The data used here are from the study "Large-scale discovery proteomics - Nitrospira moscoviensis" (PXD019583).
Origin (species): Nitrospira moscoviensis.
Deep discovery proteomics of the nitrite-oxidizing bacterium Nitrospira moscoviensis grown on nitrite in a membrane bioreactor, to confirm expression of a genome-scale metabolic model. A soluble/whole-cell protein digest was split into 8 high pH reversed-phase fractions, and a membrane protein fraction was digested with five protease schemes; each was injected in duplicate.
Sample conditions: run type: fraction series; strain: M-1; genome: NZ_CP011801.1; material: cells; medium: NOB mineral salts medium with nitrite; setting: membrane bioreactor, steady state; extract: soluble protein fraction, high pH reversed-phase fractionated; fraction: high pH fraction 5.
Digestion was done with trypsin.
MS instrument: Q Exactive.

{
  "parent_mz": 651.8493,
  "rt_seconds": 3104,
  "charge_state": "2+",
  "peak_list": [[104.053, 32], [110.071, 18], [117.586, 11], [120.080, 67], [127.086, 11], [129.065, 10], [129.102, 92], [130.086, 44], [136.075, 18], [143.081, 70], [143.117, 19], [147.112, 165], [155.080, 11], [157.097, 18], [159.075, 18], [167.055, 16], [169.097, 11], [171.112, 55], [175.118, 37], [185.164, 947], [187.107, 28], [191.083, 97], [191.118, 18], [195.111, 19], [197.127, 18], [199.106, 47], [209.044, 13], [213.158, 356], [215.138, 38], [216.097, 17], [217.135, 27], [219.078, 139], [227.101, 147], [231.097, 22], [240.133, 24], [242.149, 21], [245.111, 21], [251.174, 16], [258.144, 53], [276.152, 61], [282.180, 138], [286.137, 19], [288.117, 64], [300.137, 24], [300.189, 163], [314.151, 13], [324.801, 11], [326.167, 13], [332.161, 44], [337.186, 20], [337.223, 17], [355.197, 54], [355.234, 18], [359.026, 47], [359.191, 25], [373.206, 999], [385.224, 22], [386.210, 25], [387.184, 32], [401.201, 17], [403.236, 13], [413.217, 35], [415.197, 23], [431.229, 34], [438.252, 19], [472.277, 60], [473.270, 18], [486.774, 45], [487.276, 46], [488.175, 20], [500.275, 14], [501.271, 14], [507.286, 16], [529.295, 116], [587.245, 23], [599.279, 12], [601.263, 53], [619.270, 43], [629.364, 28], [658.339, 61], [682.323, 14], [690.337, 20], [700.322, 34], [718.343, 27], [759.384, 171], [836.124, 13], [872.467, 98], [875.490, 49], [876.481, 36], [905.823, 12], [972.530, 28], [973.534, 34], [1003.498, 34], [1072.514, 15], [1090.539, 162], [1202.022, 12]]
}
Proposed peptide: LVSMITEGVPEK
Estimated confidence: high, 99%
Next best: none found
Modifications: none
Molecular formula: C57H99N13O19S
Theoretical neutral mass: 1301.6901 Da
Cleavages seen: 10 of 11
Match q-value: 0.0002
From protein: ATP citrate lyase, alpha subunit (aclA, A0A0K2G940)
Residues: 106-117
Residues the ladder does not order: L1-V2
Fragment ions: 104.053 -> immonium M, 129.102 -> y1-H2O, 130.086 -> y1-NH3, 147.112 -> y1, 157.097 -> internal GV, 169.097 -> internal VS-H2O, 185.164 -> a2, 187.107 -> internal VS, 191.083 -> internal SM-CO, 197.127 -> internal VP, 199.106 -> internal PE-CO, 213.158 -> b2, 215.138 -> internal IT, 219.078 -> internal SM, 227.101 -> internal PE, 231.097 -> internal TE, 258.144 -> y2-H2O, 276.152 -> y2, 282.180 -> b3-H2O, 286.137 -> internal EGV, 288.117 -> internal TEG, 300.189 -> b3, 314.151 -> internal SMI-H2O, 326.167 -> internal VPE, 332.161 -> internal SMI, 355.197 -> y3-H2O, 373.206 -> y3, 387.184 -> internal TEGV, 401.201 -> internal ITEG, 403.236 -> a4, 413.217 -> b4-H2O, 431.229 -> b4, 472.277 -> y4, 529.295 -> y5, 658.339 -> y6, 759.384 -> y7, 872.467 -> y8, 1003.498 -> y9, 1090.539 -> y10